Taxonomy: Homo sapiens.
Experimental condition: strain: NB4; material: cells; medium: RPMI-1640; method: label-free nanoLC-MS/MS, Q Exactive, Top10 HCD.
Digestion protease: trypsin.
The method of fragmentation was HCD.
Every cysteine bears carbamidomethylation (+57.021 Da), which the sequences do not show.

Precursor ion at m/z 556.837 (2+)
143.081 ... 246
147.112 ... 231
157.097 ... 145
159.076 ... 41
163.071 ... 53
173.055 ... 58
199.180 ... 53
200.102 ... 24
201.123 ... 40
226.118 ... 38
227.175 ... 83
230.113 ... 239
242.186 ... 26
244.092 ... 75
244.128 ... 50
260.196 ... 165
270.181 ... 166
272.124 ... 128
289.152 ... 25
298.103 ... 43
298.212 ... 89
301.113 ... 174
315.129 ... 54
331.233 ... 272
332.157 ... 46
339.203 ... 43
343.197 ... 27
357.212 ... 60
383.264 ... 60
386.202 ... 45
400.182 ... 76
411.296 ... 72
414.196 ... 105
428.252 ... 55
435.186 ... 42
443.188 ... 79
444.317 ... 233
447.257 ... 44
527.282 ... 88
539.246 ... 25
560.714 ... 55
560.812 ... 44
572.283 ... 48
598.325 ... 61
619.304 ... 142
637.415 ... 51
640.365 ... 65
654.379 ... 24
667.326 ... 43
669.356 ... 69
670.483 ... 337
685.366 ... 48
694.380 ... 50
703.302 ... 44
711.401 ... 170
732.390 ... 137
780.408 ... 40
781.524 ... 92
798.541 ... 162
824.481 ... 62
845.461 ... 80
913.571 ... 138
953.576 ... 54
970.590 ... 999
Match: [Carbamyl]-VGDQILLAIK
Conf.: 0.99
Also possible: -
Chemical formula: C50H89N13O15
Theoretical neutral mass: 1111.6601 Da
Organism: Homo sapiens
Measured neutral mass: 1111.659 Da
Matched peaks: 147.112 [y1] | 260.196 [y2] | 331.233 [y3] | 444.317 [y4] | 670.483 [y6] | 798.541 [y7] | 913.571 [y8] | 970.590 [y9] | 143.081 [b1] | 200.102 [b2] | 315.129 [b3] | 443.188 [b4] | 669.356 [b6] | 242.186 [y2-H2O] | 539.246 [b5-NH3] | 173.055 [internal-GD] | 199.180 [internal-IL-CO] | 227.175 [internal-IL] | 244.092 [internal-DQ] | 298.212 [internal-LLA] | 301.113 [internal-GDQ] | 411.296 [internal-ILLA] | 414.196 [internal-GDQI]